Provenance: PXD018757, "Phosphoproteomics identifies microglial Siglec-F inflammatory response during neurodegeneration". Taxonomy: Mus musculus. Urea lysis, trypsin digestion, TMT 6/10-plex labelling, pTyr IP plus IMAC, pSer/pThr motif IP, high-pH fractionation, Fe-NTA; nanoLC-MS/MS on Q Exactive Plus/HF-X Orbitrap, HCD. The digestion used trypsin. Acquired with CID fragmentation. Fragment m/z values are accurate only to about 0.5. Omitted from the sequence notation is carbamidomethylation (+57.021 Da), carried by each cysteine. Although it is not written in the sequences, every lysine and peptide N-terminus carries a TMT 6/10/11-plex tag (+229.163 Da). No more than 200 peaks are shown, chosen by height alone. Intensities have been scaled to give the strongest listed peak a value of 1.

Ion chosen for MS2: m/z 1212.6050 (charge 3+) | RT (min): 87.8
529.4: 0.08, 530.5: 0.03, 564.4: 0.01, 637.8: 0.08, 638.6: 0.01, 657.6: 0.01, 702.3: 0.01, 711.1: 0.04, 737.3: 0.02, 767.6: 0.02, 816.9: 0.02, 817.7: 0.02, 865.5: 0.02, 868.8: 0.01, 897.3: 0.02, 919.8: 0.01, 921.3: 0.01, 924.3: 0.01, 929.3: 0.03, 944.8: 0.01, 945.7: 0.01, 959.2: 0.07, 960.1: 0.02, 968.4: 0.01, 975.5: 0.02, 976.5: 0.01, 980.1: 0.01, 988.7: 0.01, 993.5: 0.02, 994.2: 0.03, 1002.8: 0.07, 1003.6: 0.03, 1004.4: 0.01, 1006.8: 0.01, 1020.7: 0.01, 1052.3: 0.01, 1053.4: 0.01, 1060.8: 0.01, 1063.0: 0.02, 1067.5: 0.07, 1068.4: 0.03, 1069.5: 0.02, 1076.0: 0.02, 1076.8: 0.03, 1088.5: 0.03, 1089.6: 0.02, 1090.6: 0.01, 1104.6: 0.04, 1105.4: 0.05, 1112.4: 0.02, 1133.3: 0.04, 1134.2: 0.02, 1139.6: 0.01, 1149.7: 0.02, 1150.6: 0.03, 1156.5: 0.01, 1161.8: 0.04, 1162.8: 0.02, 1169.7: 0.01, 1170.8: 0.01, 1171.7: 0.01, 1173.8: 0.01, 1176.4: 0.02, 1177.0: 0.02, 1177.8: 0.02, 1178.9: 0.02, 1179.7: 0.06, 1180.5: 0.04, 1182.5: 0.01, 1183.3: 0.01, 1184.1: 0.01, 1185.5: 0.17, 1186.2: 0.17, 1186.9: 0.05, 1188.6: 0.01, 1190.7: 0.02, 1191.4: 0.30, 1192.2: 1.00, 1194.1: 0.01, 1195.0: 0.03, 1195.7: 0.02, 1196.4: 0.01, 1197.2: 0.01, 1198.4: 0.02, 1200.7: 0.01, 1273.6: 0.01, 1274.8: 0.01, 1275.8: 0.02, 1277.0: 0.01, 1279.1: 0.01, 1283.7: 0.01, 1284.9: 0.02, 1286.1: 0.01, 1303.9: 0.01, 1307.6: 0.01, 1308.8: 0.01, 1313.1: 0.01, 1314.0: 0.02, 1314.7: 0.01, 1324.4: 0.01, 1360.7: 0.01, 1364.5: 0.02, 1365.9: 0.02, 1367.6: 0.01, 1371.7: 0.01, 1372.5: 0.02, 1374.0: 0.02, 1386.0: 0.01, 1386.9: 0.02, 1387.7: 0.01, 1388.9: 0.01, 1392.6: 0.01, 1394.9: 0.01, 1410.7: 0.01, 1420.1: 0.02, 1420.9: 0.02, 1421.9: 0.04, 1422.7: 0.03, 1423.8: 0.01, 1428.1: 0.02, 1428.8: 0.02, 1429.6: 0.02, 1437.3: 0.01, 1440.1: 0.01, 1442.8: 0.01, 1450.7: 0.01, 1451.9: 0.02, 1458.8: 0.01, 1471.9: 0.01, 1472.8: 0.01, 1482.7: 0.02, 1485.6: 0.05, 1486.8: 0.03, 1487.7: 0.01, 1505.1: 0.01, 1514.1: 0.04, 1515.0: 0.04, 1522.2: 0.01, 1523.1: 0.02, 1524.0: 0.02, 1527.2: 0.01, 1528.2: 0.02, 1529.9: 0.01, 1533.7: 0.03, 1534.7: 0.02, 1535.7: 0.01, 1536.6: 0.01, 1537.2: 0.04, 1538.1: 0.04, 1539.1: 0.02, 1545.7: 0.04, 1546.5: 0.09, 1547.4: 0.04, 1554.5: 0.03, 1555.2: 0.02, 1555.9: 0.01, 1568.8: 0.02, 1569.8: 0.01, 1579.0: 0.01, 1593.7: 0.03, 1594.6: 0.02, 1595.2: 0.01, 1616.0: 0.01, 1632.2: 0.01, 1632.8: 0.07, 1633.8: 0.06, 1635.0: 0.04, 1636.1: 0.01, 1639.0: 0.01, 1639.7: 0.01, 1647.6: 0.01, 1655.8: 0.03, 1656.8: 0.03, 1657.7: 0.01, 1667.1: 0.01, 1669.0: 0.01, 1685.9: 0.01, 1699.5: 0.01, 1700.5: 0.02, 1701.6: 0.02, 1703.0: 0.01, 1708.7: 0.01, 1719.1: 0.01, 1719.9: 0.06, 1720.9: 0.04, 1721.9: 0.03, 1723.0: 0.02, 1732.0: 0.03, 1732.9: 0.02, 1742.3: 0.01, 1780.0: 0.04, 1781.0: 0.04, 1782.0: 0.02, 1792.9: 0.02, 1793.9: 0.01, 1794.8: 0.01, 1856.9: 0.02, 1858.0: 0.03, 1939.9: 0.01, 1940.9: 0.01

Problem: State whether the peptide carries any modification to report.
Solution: The answer is yes: oxidation on M30.

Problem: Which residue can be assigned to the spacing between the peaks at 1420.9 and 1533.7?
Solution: The residue matching the gap of 112.8 is leucine or isoleucine (L/I), residue mass 113.1.

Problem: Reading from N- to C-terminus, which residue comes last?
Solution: That is arginine (R).

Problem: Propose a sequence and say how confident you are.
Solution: LADQCTGLQGFLVFHSFGGGTGSGFTSLLM[Oxidation]ER
Probability: 0.99

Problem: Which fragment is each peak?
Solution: 529.4 [b3], 530.5 [b3 isotope], 637.8 [b10^2], 959.2 [b15^2], 975.5 [b7], 976.5 [b7 isotope], 1076.0 [b17^2], 1088.5 [b8], 1089.6 [b8 isotope], 1104.6 [b18^2], 1133.3 [b19^2], 1161.8 [b20^2], 1420.9 [b11], 1428.8 [y14], 1429.6 [y14 isotope], 1485.6 [y15], 1486.8 [y15 isotope], 1533.7 [b12], 1534.7 [b12 isotope], 1554.5 [y29^2], 1719.9 [y17], 1720.9 [y17 isotope], 1780.0 [b14], 1781.0 [b14 isotope]

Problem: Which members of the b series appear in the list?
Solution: b3, b7, b8, b10, b11, b12, b14, b15, b17, b18, b19 and b20.

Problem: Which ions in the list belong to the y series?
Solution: y14, y15, y17 and y29.

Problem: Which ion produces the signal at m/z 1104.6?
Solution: mz=1104.6; ion=b18^2; description=the first 18 residues (LADQCTGLQGFLVFHSFG), charge 2+